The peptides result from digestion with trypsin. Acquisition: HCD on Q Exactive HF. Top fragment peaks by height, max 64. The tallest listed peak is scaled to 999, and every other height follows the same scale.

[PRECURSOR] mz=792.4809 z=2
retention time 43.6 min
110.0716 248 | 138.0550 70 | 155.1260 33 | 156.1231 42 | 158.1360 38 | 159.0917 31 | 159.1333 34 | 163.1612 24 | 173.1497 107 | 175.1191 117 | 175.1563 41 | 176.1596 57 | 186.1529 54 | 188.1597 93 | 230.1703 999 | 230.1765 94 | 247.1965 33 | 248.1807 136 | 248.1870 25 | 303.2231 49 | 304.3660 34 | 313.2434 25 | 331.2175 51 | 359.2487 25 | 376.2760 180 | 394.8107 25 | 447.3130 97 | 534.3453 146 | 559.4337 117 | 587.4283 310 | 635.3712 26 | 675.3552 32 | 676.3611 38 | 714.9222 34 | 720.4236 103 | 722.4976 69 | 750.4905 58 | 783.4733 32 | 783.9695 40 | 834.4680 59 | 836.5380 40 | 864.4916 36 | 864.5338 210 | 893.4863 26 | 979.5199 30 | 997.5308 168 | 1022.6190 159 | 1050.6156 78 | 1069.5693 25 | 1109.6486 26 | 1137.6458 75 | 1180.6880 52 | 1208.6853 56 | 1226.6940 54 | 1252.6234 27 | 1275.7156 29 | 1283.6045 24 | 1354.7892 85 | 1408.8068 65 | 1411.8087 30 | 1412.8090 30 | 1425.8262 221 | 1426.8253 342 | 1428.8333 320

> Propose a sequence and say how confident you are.
(+229.16)-K(+229.16)YNWSAK(+229.16) (99%)

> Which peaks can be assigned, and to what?
imm(W) 159.0917, tag ion 230.1703, y1-NH3 359.2487, y1 376.2760, y2 447.3130, y3 534.3453, a1 559.4337, b1 587.4283, y4 720.4236, a2 722.4976, b2 750.4905, precursor-H2O 2+ 783.4733, precursor-NH3 2+ 783.9695, y5 834.4680, a3 836.5380, b3 864.5338, y6-H2O 979.5199, y6 997.5308, a4 1022.6190, b4 1050.6156, a5 1109.6486, b5 1137.6458, a6 1180.6880, b6 1208.6853

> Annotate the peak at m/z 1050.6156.
For m/z 1050.6156, the assignment is b4: the first 4 residues (KYNW), charge 1+.